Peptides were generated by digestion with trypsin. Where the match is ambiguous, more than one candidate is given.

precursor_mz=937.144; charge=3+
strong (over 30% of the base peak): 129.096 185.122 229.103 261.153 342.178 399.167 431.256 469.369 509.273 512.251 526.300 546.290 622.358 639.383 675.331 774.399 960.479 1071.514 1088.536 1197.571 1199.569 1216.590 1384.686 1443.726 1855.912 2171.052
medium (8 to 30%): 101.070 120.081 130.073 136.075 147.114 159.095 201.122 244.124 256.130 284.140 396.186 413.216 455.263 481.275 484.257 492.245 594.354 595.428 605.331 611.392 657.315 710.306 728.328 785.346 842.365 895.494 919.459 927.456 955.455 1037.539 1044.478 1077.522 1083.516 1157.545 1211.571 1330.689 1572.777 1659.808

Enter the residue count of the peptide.
25 residues in total.

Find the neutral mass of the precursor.
From (m/z − 1.00728) × 3 we get 2808.410 Da.

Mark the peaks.
147.11 -> y(1) +K | 261.15 -> y(2) +N | 431.26 -> y(4) +GL | 546.29 -> y(5) +D | 675.33 -> y(6) +E | 774.40 -> y(7) +V | 960.48 -> y(8) +W | 1088.54 -> y(9) +Q | 1216.59 -> y(10) +Q | 1443.73 -> y(13) +GGI | 1572.78 -> y(14) +E | 1659.81 -> y(15) +S | 2171.05 -> y(19) | 1199.57 -> y(21)(2+) +NI | 526.30 -> b(5) | 639.38 -> b(6) +I | 1037.54 -> b(9) +PWD | 657.32 -> y(6)-H2O | 1071.51 -> y(9)-NH3 | 1077.52 -> y(19)-NH3(2+) | 509.27 -> b(5)-NH3 | 622.36 -> b(6)-NH3 | 611.39 -> a(6) | 201.12 -> int(IS) | 284.14 -> int(PW) | 342.18 -> int(INN) | 399.17 -> int(PWD) | 455.26 -> int(IINN) | 512.25 -> int(IPWD) | 728.33 -> int(PWDISE) | 101.07 -> Imm-Q

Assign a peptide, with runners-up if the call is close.
  AIINNIPWDISEGGIQQWVEDGLNK (99%)

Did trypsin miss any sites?
Zero.

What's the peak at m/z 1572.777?
m/z 1572.777 is due to y(14), that is, the last 14 residues (EGGIQQWVEDGLNK), charge 1+.